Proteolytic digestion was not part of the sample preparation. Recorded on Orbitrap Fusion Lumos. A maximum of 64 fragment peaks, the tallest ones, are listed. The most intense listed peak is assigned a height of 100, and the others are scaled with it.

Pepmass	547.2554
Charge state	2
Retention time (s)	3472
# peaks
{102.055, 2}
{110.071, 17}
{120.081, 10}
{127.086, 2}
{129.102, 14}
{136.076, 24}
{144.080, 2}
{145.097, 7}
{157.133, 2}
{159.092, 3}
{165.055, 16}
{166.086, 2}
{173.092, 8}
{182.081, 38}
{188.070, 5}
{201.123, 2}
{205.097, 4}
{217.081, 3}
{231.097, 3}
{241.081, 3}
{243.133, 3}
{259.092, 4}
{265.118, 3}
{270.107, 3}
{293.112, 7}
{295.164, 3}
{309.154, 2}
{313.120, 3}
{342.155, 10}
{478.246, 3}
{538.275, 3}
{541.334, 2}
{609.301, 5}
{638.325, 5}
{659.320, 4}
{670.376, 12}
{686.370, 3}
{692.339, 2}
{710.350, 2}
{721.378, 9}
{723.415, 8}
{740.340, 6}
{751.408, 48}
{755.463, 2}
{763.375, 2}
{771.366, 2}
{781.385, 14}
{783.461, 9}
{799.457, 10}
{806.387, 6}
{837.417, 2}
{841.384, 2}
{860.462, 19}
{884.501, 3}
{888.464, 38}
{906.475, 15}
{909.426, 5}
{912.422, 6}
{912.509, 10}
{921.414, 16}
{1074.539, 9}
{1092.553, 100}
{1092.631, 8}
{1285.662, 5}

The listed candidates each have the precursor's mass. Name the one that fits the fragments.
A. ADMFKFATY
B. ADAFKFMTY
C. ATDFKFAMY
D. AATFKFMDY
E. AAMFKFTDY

C, ATDFKFAMY. b and y ions with a match: 3 for A, 2 for B, 9 for C, 2 for D and 2 for E.

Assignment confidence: 99%
Peak annotations: 120.081 [imm(F)], 136.076 [imm(Y)], 145.097 [a2], 173.092 [b2], 182.081 [y1], 270.107 [b3-H2O], 313.120 [y2], 478.246 [internal KFAM], 659.320 [y5], 692.339 [b6-H2O], 710.350 [b6], 763.375 [b7-H2O], 781.385 [b7], 806.387 [y6], 912.422 [b8], 921.414 [y7]